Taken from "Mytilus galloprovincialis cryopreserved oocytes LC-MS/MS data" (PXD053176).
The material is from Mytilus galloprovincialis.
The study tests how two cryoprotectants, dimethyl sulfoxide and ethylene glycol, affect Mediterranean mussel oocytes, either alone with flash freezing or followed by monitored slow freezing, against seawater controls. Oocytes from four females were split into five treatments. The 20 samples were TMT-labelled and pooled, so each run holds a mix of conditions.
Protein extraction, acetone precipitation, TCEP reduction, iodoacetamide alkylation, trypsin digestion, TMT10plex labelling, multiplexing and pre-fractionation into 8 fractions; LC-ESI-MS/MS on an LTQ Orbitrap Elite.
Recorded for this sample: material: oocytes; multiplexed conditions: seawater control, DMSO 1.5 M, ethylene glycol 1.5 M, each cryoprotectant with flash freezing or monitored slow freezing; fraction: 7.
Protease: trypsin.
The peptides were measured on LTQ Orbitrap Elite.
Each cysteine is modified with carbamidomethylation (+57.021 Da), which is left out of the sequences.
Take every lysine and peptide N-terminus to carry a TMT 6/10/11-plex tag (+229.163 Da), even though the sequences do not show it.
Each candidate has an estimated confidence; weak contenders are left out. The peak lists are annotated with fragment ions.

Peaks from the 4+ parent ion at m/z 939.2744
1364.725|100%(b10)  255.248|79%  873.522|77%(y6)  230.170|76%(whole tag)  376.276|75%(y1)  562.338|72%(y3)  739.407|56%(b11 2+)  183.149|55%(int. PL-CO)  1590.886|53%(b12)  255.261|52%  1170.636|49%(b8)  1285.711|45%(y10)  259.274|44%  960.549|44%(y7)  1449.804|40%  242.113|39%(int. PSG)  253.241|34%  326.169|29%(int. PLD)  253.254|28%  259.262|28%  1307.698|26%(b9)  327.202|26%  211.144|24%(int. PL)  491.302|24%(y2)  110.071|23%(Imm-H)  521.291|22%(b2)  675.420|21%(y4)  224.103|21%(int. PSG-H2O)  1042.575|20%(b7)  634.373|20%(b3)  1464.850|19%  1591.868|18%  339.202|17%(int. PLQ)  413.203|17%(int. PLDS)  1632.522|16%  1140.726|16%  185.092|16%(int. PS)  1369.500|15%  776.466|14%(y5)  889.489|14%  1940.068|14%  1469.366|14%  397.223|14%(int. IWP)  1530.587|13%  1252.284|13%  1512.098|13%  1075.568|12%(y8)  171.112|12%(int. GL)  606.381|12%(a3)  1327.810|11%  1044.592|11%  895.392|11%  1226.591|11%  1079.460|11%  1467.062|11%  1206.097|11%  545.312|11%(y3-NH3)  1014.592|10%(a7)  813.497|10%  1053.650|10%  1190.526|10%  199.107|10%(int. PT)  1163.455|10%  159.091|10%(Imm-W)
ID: YQIHTGLQHGIIWPLQPSGLPLDSPTIADK, probability 99%
Modified residues: only the fixed ones
Intensity explained: 65%
Backbone bonds with an ion: 17 of 29
Protein's organism: Mytilus galloprovincialis
Observed mass: 3753.068 Da